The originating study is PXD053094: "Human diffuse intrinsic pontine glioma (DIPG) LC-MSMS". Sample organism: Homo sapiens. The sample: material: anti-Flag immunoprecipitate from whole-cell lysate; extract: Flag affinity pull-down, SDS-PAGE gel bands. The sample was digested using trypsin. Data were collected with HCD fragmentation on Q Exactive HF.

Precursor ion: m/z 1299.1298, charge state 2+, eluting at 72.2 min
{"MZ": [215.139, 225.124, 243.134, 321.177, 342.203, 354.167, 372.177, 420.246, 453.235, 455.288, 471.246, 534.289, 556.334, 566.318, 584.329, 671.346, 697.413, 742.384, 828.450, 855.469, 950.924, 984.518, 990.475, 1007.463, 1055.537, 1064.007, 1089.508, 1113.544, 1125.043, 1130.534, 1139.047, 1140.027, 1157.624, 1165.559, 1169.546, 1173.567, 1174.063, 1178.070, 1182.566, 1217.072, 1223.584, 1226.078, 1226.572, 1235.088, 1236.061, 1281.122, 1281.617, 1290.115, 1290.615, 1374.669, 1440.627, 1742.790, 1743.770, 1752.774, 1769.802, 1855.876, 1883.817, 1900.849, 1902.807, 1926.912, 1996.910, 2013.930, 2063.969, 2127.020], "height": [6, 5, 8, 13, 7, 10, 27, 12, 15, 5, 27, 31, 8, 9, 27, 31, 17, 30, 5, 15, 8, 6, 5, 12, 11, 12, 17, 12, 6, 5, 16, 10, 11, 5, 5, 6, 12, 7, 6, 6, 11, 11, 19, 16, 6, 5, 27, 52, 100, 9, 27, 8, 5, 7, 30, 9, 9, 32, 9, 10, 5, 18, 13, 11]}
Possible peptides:
  ELEVLLM[Oxidation]CNKSYCAEIAHNVSSK 0.99
Modified residues: oxidation on M7
Formula: C110H181N29O37S3
Calculated monoisotopic mass: 2596.2335 Da
Share of listed intensity explained: 79%
Cleavages seen: 15 of 22
From protein: Large ribosomal subunit protein eL32 (RPL32, P62910)
Annotated peaks:
321.177 → y3
420.246 → y4
534.289 → y5
671.346 → y6
742.384 → y7
855.469 → y8
984.518 → y9
1055.537 → y10
1900.849 → y17
950.924 → y17^2
2013.930 → y18
1007.463 → y18^2
2127.020 → y19
1064.007 → y19^2
1113.544 → y20^2
1178.070 → y21^2
243.134 → b2
372.177 → b3
471.246 → b4
584.329 → b5
697.413 → b6
1742.790 → b15
1855.876 → b16
1926.912 → b17
2063.969 → b18
1089.508 → b19^2
1139.047 → b20^2
1182.566 → b21^2
1226.078 → b22^2
1883.817 → y17-NH3
1996.910 → y18-NH3
1169.546 → y21-NH3^2
225.124 → b2-H2O
354.167 → b3-H2O
453.235 → b4-H2O
566.318 → b5-H2O
1130.534 → b20-NH3^2
1173.567 → b21-H2O^2
1174.063 → b21-NH3^2
1217.072 → b22-H2O^2
215.139 → a2
556.334 → a5
1290.115 → p-H2O^2
1290.615 → p-NH3^2
342.203 → int. LEV
455.288 → int. LEVL
1226.572 → b22^2+i